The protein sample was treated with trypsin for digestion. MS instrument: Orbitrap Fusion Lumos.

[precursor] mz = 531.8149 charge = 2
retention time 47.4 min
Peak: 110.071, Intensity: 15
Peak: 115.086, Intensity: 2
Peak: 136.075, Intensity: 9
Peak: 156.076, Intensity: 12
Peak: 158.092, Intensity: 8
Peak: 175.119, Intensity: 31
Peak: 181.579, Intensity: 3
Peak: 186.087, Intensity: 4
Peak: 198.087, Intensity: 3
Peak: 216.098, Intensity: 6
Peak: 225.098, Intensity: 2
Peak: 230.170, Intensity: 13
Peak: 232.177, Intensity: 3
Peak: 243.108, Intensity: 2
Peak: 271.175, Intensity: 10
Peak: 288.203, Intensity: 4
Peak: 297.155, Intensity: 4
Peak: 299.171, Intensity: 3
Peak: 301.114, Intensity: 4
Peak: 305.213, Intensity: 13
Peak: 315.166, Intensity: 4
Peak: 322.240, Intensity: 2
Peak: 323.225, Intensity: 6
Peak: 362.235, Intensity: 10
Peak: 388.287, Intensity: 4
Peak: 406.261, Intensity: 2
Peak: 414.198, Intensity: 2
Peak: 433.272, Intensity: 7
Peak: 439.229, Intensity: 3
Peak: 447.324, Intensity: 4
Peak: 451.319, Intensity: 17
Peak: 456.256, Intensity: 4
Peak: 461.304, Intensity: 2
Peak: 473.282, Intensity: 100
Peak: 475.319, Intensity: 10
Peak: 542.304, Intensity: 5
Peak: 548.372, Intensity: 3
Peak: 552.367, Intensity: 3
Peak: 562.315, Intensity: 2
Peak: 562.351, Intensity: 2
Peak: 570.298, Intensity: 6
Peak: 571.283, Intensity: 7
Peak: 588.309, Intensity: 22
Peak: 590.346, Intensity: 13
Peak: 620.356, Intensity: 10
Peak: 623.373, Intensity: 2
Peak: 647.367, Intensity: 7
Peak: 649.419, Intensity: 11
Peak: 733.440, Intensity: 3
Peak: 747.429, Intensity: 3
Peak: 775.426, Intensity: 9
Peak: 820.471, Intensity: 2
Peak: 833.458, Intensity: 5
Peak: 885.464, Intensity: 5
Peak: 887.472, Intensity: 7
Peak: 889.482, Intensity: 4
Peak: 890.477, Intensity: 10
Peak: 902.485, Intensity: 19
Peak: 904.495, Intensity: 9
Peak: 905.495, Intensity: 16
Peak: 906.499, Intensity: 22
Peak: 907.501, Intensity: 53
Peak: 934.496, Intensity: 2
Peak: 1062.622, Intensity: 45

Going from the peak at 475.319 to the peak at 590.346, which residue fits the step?
Gap of 115.027 observed, consistent with residue mass 115.027 for asparagine (N) with deamidation.

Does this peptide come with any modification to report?
Yes: a TMTpro tag on the N-terminus and deamidation on N3.

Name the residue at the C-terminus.
Arginine, R.

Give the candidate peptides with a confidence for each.
1) (tmtpro)-GIN(deam)GQLR (confidence 0.99)

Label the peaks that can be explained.
y1-NH3: 158.092
y1: 175.119
y2-NH3: 271.175
y2: 288.203
int GQL: 299.171
int N(deam)GQ: 301.114
whole tag: 305.213
b1: 362.235
int IN(deam)GQ: 414.198
a2: 447.324
y4-NH3: 456.256
y4: 473.282
b2: 475.319
a3: 562.351
y5-NH3: 571.283
y5: 588.309
b3: 590.346
b4: 647.367
a5: 747.429
b5: 775.426
prec: 1062.622

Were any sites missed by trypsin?
Zero missed sites.